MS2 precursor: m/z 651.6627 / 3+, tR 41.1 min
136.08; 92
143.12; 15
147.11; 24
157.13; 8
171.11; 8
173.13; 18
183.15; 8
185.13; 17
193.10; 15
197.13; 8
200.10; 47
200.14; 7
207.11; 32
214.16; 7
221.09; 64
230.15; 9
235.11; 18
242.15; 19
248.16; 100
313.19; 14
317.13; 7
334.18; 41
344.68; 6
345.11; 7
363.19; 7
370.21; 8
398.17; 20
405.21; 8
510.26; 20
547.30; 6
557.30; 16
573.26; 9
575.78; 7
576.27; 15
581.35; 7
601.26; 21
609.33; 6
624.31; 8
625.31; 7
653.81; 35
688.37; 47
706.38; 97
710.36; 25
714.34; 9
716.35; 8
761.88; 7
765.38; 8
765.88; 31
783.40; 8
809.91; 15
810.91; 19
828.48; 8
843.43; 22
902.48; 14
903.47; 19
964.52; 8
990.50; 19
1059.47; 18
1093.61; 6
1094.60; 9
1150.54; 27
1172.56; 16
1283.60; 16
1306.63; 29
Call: YGLAQIGVC[Carbamidomethyl]FHPVFDTK isolated at M+1 - 90%
Formula: C91H134N22O24S
Calculated mass: 1950.9662 Da
Matched intensity: 72%
Bond coverage: 15 of 16
Protein: DNA polymerase subunit gamma-2 (POLG2, Q9UHN1)
Taxon: Homo sapiens
Measured neutral mass: 1951.966 Da (M+1 peak)
Residues whose order the peaks leave open: Y1-G2
Annotation: 136.08 immonium Y | 143.12 GL-28 internal | 147.11 y1 | 157.13 LA-28 internal | 171.11 GL internal | 185.13 LA internal | 193.10 a2 | 197.13 PV internal | 200.10 AQ internal | 214.16 QI-28 internal | 221.09 b2 | 230.15 y2-18 | 242.15 QI internal | 248.16 y2 | 313.19 LAQ internal | 317.13 GVC[Carbamidomethyl] internal | 334.18 b3 | 344.68 y6-18^2 | 363.19 y3 | 370.21 GLAQ internal | 405.21 b4 | 510.26 y4 | 575.78 y9^2 | 609.33 y5 | 625.31 y10^2 | 653.81 y11^2 | 688.37 y6-18 | 706.38 y6 | 710.36 y12^2 | 765.38 y13-18^2 | 765.88 y13-17^2 | 809.91 y14^2 | 843.43 y7 | 990.50 y8 | 1150.54 y9 | 1306.63 y11

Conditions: Biological source: Homo sapiens. Sample details: run type: fraction series; strain: Hep3B; material: cells; health: hepatocellular carcinoma; method: Q Exactive, data-dependent LC-MS/MS; fraction: fraction 17. Precursors were fragmented using HCD.